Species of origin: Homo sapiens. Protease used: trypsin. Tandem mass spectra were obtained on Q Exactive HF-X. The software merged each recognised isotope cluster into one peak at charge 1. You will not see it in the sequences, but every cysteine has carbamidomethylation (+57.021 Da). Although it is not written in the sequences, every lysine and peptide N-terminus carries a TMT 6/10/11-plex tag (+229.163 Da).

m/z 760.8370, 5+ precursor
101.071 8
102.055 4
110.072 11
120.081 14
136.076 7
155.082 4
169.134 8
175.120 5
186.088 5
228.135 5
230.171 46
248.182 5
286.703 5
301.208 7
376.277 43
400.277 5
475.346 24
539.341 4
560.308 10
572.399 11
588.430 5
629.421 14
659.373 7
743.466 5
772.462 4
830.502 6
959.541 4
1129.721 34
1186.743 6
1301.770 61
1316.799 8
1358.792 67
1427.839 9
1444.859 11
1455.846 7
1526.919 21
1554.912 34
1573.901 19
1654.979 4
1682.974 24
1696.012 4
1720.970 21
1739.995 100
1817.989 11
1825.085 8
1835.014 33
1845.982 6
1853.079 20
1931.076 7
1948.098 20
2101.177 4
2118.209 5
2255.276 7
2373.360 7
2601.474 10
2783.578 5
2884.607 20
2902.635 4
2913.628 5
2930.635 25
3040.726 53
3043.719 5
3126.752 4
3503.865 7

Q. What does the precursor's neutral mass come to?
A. With 1.00728 as the proton mass, (m/z − 1.00728) × 5 = 3799.149 Da.

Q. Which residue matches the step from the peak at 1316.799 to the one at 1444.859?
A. The two peaks differ by 128.060; this matches glutamine (Q), residue mass 128.059.

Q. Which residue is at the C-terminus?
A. Lysine, i.e. K.

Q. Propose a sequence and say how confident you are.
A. AVCVLKGDGPVQGIINFEQKESNGPVK, probability 0.99

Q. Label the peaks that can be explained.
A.
| m/z | ion |
|---|---|
| 376.277 | y1+ |
| 475.346 | y2+ |
| 572.399 | y3+ |
| 286.703 | y3++ |
| 629.421 | y4+ |
| 743.466 | y5+ |
| 830.502 | y6+ |
| 959.541 | y7+ |
| 1316.799 | y8+ |
| 1444.859 | y9+ |
| 1573.901 | y10+ |
| 1720.970 | y11+ |
| 1835.014 | y12+ |
| 1948.098 | y13+ |
| 2118.209 | y15+ |
| 301.208 | b1+ |
| 400.277 | b2+ |
| 560.308 | b3+ |
| 659.373 | b4+ |
| 772.462 | b5+ |
| 1129.721 | b6+ |
| 1186.743 | b7+ |
| 1301.770 | b8+ |
| 1358.792 | b9+ |
| 1455.846 | b10+ |
| 1554.912 | b11+ |
| 1682.974 | b12+ |
| 1739.995 | b13+ |
| 1853.079 | b14+ |
| 1427.839 | y9-NH3+ |
| 1817.989 | y12-NH3+ |
| 1931.076 | y13-NH3+ |
| 2101.177 | y15-NH3+ |
| 1526.919 | a11+ |
| 1654.979 | a12+ |
| 1825.085 | a14+ |
| 155.082 | int(GP) |
| 186.088 | int(QG) |
| 228.135 | int(VQ) |
| 101.071 | imm Q |
| 102.055 | imm E |
| 120.081 | imm F |
| 230.171 | cleaved tag |

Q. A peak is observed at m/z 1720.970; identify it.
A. The peak at m/z 1720.970 is assigned to y11+, which represents the last 11 residues (FEQKESNGPVK), charge 1+.

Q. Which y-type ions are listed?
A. y1, y2, y3, y4, y5, y6, y7, y8, y9, y10, y11, y12, y13 and y15.